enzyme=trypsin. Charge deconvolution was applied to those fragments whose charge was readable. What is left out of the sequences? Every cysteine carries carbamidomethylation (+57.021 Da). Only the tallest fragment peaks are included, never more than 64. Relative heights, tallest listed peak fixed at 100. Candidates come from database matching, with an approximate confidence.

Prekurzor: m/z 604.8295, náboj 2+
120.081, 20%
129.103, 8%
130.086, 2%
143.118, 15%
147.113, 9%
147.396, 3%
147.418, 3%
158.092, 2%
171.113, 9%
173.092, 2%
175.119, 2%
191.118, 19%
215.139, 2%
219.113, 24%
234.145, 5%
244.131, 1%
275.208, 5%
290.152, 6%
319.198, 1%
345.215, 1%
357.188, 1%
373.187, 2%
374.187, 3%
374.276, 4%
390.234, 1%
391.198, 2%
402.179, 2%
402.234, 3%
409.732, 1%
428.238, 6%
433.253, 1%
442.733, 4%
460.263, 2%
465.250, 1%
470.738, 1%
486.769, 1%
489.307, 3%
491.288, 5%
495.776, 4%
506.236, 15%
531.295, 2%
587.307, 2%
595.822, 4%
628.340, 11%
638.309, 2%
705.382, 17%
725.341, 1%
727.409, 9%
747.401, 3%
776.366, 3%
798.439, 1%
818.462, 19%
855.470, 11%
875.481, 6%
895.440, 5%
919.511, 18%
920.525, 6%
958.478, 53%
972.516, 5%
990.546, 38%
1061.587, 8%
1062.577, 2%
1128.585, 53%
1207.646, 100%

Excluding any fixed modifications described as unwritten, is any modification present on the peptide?
No modification to report.

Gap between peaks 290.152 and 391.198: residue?
Delta = 101.046; match: threonine (T) (residue mass 101.048).

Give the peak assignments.
147.113 y1; 275.208 y2; 374.276 y3; 489.307 y4; 705.382 y6; 818.462 y7; 409.732 y7²⁺; 919.511 y8; 460.263 y8²⁺; 990.546 y9; 495.776 y9²⁺; 1061.587 y10; 531.295 y10²⁺; 219.113 b2; 290.152 b3; 391.198 b4; 129.103 y1-H2O; 130.086 y1-NH3; 587.307 y5-NH3; 486.769 y9-H2O²⁺; 373.187 b4-H2O; 191.118 a2; 595.822 prec-H2O²⁺; 244.131 int AAT; 120.081 Imm-F

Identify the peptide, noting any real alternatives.
1) FAATLTDDVKK (prob. 0.99)

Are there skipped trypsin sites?
1, C-terminal to K10.

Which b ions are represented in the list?
b2, b3 and b4.